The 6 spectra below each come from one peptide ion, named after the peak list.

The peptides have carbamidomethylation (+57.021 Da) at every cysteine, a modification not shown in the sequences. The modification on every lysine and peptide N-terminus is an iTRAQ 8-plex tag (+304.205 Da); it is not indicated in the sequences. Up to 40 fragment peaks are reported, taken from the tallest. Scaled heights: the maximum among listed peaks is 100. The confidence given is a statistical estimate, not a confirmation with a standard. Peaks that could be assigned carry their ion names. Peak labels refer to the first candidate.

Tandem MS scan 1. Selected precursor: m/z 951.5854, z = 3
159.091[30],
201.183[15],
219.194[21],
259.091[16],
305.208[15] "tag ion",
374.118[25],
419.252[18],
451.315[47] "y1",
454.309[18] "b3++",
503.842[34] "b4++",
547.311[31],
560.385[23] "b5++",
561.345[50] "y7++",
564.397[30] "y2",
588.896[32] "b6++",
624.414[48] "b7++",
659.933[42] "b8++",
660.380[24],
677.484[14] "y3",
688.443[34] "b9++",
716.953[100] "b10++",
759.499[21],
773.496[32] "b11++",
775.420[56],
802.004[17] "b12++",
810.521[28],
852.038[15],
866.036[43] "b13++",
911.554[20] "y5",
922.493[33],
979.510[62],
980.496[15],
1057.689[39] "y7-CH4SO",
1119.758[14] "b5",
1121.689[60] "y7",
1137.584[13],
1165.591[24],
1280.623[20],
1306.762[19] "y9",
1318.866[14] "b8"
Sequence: KVAVLGAAGGIGQPLSM(+15.99)LLK as its M+1 isotope - very strong
Calculated monoisotopic mass: 2850.7497 Da
Backbone bonds with an ion: 15 of 19
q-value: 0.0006
Protein's organism: Phaeodactylum tricornutum
Neutral mass: 2851.734 Da (M+1 peak)

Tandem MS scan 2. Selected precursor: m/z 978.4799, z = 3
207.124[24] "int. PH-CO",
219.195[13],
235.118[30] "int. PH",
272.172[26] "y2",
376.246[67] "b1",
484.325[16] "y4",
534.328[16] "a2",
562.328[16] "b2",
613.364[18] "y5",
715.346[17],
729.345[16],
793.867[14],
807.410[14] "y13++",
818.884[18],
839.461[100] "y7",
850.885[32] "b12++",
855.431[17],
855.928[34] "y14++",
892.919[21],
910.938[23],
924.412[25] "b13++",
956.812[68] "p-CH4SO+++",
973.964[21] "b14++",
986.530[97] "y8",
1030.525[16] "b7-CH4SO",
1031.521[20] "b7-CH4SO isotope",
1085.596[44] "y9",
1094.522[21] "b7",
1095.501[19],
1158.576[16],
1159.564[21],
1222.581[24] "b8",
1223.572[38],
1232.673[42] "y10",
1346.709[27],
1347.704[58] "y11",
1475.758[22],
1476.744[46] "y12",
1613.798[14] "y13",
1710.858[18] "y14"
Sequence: AWM(+15.99)AAQDQPHEN(+0.98)FVFPEEVLPR as its M+1 isotope - strong or AWM(+15.99)AAQDQ(+0.98)PHENFVFPEEVLPR as its M+1 isotope - very weak
Calculated monoisotopic mass: 2931.4168 Da
Backbone bonds with an ion: 14 of 21
Protein's organism: Phaeodactylum tricornutum
Neutral mass: 2932.418 Da (M+1 peak)

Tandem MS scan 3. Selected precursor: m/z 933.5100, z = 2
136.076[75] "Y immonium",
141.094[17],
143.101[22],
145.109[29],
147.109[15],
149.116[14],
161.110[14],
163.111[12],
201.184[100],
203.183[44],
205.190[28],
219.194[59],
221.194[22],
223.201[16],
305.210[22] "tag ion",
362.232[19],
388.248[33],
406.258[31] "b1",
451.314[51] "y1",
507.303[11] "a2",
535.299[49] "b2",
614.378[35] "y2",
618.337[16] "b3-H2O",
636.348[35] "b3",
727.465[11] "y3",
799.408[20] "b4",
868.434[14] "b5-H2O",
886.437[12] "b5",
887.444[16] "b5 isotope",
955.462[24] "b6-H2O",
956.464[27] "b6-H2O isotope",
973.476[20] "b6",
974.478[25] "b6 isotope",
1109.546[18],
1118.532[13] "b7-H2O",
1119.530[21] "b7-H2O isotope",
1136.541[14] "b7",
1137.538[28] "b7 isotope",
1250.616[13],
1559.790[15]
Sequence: TETYSSYIYK as its M+3 isotope - very strong
Calculated monoisotopic mass: 1861.9923 Da
Backbone bonds with an ion: 9 of 9
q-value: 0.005
Protein's organism: Phaeodactylum tricornutum
Neutral mass: 1865.005 Da (M+3 peak)

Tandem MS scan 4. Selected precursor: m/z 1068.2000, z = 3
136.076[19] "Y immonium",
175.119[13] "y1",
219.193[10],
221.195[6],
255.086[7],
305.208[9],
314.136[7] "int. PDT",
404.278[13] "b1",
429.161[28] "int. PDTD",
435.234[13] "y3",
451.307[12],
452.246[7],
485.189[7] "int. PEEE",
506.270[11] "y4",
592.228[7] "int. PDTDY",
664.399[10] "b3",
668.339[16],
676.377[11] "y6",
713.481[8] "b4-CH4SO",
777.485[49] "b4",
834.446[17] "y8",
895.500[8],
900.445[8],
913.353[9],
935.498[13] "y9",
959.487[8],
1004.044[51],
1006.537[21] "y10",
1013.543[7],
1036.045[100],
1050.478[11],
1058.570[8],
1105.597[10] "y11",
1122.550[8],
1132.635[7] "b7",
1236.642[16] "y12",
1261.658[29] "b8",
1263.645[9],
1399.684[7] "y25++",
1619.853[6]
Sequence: VM(+15.99)LLPEEEPDTDYIMVATGTGIAPYR as its M+1 isotope - very strong
Calculated monoisotopic mass: 3200.5928 Da
Backbone bonds with an ion: 14 of 25
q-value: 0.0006
Protein's organism: Phaeodactylum tricornutum
Neutral mass: 3201.578 Da (M+1 peak)

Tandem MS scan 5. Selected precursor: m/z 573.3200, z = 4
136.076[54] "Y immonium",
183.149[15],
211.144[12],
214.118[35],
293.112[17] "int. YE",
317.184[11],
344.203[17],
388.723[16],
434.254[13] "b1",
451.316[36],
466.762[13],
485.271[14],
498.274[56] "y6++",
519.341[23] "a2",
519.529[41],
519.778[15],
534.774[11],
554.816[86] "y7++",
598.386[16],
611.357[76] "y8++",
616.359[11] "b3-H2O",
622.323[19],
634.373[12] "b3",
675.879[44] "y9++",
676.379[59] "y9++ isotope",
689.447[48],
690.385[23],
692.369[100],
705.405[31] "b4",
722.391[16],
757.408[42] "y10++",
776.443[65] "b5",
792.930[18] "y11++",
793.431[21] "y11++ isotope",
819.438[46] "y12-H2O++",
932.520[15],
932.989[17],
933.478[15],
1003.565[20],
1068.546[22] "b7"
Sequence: EISAAYEILSDADKR as its M+1 isotope - very strong
Calculated monoisotopic mass: 2288.2473 Da
Backbone bonds with an ion: 8 of 14
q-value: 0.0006
Protein's organism: Phaeodactylum tricornutum
Neutral mass: 2289.251 Da (M+1 peak)

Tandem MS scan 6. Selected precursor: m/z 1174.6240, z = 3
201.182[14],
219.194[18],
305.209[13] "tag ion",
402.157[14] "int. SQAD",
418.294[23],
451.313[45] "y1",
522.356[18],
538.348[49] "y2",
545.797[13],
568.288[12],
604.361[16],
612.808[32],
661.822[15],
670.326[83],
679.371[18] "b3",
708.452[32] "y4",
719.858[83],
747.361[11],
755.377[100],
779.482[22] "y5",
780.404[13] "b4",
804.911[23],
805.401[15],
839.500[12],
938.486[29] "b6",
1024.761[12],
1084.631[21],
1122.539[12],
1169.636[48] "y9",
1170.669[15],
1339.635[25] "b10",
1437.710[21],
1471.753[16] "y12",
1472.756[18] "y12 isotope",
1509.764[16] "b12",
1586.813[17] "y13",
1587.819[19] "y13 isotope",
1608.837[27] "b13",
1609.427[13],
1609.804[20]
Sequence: NM(+15.99)ITGTSQADVAVLVIDSSQGGFEAGISK as its M+2 isotope - strong
Calculated monoisotopic mass: 3518.8388 Da
Backbone bonds with an ion: 13 of 28
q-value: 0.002
Protein's organism: Phaeodactylum tricornutum
Neutral mass: 3520.850 Da (M+2 peak)

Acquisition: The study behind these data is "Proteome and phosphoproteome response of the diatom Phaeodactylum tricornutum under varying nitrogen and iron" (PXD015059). Organism: Phaeodactylum tricornutum. The proteins were cleaved with trypsin. MS instrument: LTQ Orbitrap Velos.